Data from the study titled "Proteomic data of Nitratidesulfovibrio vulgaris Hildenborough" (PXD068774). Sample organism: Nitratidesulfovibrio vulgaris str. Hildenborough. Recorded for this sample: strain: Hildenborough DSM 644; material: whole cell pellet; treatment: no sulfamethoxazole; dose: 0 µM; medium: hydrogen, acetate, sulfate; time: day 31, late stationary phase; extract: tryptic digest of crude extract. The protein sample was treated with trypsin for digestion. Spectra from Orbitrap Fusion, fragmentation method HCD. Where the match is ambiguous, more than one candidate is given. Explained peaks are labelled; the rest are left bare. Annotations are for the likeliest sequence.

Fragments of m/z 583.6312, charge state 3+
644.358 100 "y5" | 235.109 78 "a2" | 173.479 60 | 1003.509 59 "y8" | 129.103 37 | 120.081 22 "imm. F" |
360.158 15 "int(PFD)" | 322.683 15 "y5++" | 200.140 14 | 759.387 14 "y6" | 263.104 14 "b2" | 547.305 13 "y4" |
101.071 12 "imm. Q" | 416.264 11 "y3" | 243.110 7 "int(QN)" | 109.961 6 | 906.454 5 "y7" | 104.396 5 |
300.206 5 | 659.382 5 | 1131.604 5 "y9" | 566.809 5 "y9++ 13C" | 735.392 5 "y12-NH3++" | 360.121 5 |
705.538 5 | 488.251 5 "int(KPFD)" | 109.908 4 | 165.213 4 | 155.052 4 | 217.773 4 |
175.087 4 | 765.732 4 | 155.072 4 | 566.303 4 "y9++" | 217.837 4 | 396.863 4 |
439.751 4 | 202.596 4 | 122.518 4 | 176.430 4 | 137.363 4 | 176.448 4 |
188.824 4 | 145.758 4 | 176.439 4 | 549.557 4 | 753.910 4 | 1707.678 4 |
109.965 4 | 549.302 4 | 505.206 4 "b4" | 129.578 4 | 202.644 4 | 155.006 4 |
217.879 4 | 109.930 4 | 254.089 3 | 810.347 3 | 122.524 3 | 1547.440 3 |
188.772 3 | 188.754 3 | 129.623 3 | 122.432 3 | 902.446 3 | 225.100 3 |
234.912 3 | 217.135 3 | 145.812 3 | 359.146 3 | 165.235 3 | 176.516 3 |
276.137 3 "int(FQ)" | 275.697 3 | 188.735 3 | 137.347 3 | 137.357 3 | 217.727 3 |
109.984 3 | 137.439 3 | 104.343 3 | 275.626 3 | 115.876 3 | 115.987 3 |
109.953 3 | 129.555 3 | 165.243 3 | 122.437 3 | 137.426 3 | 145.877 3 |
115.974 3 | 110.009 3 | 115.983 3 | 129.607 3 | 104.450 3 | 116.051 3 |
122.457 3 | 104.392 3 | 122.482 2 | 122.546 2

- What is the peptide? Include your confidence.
  DFQNIKPFDPMQIR (confidence 99%)

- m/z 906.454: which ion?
  The signal at m/z 906.454 is annotated y7: the last 7 residues (FDPMQIR), charge 1+.

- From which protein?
  Periplasmic [NiFe] hydrogenase large subunit (hynA-1, Q72AS0), residues 322 to 335.